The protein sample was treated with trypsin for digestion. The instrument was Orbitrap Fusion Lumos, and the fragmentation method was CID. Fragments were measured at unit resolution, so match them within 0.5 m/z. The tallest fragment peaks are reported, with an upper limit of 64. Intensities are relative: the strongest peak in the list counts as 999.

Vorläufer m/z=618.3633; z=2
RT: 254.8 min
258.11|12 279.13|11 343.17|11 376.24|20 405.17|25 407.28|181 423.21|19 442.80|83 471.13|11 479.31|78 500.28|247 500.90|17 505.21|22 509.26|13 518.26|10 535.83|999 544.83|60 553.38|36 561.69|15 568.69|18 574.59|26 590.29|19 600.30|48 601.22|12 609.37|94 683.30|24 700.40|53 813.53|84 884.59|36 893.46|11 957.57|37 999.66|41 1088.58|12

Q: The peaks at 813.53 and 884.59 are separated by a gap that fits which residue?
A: Observed difference: 71.06. Matching residue: alanine (A). Residue mass: 71.04.

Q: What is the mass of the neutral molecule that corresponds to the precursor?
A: The expression (m/z − 1.00728) × 2 evaluates to 1234.712 Da.

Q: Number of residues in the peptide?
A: Residues: 9.

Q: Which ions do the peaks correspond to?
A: y6 683.30, b3 553.38, b4 700.40, b5 813.53, b6 884.59, b7 999.66, y4-H2O 405.17, y5-H2O 518.26, parent-H2O++ 609.37

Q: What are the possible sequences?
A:
#1 (tmt)-LPIFIADAF - confident, 99%

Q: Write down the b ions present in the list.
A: b3, b4, b5, b6 and b7.

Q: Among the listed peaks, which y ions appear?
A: y6.

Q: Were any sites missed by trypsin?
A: It has none.

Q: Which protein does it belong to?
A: Phenazine biosynthesis-like domain-containing protein (Pbld, Q68G31), residues 3 to 11; the same sequence is also encoded elsewhere (other genes: 4).